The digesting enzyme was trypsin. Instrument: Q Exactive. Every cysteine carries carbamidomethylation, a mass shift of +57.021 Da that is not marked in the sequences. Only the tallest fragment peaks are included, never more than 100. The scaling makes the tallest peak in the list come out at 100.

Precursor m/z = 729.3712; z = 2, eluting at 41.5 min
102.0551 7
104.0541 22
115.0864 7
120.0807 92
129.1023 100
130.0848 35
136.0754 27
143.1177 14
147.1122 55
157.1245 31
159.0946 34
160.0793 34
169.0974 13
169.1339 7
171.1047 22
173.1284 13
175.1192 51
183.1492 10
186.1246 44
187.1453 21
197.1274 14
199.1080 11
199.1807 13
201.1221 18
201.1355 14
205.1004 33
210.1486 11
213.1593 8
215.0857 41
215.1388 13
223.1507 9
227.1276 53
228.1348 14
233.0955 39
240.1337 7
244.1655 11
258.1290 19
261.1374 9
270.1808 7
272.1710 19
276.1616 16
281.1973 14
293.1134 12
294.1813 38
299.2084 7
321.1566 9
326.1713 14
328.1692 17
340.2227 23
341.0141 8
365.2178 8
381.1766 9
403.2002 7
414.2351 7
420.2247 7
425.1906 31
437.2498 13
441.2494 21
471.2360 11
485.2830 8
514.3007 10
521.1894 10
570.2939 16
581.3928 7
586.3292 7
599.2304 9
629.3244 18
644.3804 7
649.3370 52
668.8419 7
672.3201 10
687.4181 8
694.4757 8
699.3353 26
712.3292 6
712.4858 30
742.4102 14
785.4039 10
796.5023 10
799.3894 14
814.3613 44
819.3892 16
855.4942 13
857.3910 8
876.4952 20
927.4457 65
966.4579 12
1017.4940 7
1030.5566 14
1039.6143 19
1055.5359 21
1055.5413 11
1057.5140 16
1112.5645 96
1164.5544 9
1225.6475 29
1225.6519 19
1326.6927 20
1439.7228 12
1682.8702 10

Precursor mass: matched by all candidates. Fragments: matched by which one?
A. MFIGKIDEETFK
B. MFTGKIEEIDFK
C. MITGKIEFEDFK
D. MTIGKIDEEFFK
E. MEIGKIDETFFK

Candidate D. In terms of matched b and y ions, the counts are 4 for A, 4 for B, 10 for C, 16 for D and 6 for E.

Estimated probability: 0.99
Fragment ions:
m/z 102.0551: Imm-E
m/z 104.0541: Imm-M
m/z 120.0807: Imm-F
m/z 129.1023: y1-H2O
m/z 130.0848: y1-NH3
m/z 147.1122: y1
m/z 205.1004: a2
m/z 215.0857: b2-H2O
m/z 233.0955: b2
m/z 294.1813: y2
m/z 299.2084: internal IGK
m/z 328.1692: b3-H2O
m/z 403.2002: b4
m/z 414.2351: internal GKID
m/z 441.2494: y3
m/z 521.1894: internal DEEF
m/z 570.2939: y4
m/z 644.3804: b6
m/z 699.3353: y5
m/z 814.3613: y6
m/z 927.4457: y7
m/z 1017.4940: b9
m/z 1055.5413: y8
m/z 1112.5645: y9
m/z 1164.5544: b10
m/z 1225.6475: y10
m/z 1326.6927: y11